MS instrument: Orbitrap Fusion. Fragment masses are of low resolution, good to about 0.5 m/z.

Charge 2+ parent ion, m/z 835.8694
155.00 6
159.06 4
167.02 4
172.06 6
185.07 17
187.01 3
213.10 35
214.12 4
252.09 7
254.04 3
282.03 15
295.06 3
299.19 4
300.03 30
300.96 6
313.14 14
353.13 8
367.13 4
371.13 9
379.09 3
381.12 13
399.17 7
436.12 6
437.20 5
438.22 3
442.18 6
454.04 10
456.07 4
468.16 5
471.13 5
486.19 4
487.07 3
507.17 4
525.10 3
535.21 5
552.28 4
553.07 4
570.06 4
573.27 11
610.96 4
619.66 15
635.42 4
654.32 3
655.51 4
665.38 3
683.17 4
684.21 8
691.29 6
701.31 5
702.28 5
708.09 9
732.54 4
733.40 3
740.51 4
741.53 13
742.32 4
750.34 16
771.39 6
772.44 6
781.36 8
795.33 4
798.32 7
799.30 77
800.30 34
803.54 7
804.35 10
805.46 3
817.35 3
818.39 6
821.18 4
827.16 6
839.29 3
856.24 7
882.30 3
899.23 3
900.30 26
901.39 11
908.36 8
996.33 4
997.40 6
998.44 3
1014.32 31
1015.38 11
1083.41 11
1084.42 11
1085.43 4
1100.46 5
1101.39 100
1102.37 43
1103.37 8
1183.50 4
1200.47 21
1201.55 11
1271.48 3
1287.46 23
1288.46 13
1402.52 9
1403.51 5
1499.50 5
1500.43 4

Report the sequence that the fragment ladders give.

The precursor ion at m/z 835.8694 carries charge 2+, so its neutral mass is 1669.724 Da.

The y-ion series, read from the C-terminus, with a start of 19.018 (water plus a proton):
y? 185.07: +166.05 = a stretch that the mass alone does not identify
y? 313.14: +128.07 = K/Q
y? 442.18: +129.04 = E
y? 573.27: +131.09 = M
y? 702.28: +129.01 = E
y? 799.30: +97.02 = P
y? 900.30: +101.00 = T
y? 1014.32: +114.02 = N
y? 1101.39: +87.07 = S
y? 1200.47: +99.08 = V
y? 1287.46: +86.99 = S
y? 1402.52: +115.06 = D
y? 1499.50: +96.98 = P
Step from the final y ion to the whole peptide (MH+): 171.23 = perhaps G + N (order unknown)

Stepping through the b ions from the N-terminus, beginning from a proton (1.007):
b2 172.06: +171.05 = perhaps G + N (order unknown)
b? 471.13: +299.07 = perhaps L/I + W (order unknown)
b? 771.39: +300.26 = perhaps H + Y, or N + W (order unknown)

These singly charged ions give only part of the sequence: {171.05}PDSVSNTPEME(K/Q){166.05}.

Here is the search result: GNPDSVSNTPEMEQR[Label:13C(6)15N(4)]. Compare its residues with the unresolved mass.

GN weighs 171.064, for the gap of 171.05.
R[Label:13C(6)15N(4)] weighs 166.109, for the gap of 166.05.
The peptide's calculated mass is 1669.724 Da.

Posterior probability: 99%
Peak annotations: 1101.39 [y9] | 799.30 [y6] | 1102.37 [y9 M+1] | 800.30 [y6 M+1] | 1014.32 [y8] | 900.30 [y7] | 1287.46 [y11] | 1200.47 [y10] | 185.07 [y1] | 750.34 [y13 2+] | 313.14 [y2] | 1288.46 [y11 M+1] | 1084.42 [y9-NH3] | 1083.41 [y9-H2O] | 573.27 [y4] | 1015.38 [y8 M+1] | 1201.55 [y10 M+1] | 901.39 [y7 M+1] | 454.04 [b5-NH3] | 1402.52 [y12] | 684.21 [y5-H2O] | 781.36 [y6-H2O] | 252.09 [b3-NH3] | 442.18 [y3] | 771.39 [b8] | 172.06 [b2] | 155.00 [b2-NH3] | 997.40 [y8-NH3] | 1499.50 [y13] | 1403.51 [y12 M+1] | 702.28 [y5] | 471.13 [b5] | 367.13 [b4-NH3] | 1183.50 [y10-NH3] | 552.28 [b6-H2O] | 996.33 [y8-H2O] | 1500.43 [y13 M+1] | 1085.43 [y9-NH3 M+1] | 167.02 [y1-H2O] | 295.06 [y2-H2O] | 882.30 [y7-H2O] | 998.44 [y8-NH3 M+1]